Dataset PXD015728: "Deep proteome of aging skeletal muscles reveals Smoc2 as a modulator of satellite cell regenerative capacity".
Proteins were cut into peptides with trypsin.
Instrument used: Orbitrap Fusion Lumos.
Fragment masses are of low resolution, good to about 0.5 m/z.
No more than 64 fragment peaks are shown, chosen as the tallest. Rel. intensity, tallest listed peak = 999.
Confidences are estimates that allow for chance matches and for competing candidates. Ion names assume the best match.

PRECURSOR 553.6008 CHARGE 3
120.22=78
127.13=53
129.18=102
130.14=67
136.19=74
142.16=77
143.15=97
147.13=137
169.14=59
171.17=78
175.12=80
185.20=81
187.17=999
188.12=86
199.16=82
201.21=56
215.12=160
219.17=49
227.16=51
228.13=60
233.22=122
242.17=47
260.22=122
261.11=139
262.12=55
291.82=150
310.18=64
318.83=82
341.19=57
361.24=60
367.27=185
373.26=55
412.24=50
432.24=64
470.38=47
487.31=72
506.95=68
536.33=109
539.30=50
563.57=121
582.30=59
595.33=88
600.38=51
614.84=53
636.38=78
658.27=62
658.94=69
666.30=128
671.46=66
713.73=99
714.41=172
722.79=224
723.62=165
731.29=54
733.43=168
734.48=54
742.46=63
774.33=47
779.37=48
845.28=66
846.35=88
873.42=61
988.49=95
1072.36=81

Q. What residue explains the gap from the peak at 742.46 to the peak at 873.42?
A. The step is 130.96; methionine (M) has residue mass 131.04 and matches it.

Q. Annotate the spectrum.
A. 147.13 y1 | 260.22 y2 | 373.26 y3 | 487.31 y4 | 600.38 y5 | 671.46 y6 | 742.46 y7 | 873.42 y8 | 563.57 y10++ | 614.84 y11++ | 658.27 y12++ | 722.79 y13++ | 215.12 b2 | 129.18 y1-H2O | 242.17 y2-H2O | 470.38 y4-NH3 | 187.17 a2 | 988.49 y9 or b9

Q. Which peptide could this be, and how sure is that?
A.
- DVESCHDMAALNILK (near certain, 99%)

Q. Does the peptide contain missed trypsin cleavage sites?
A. None present.

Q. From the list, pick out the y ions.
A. y1, y2, y3, y4, y5, y6, y7, y8, y10, y11, y12 and y13.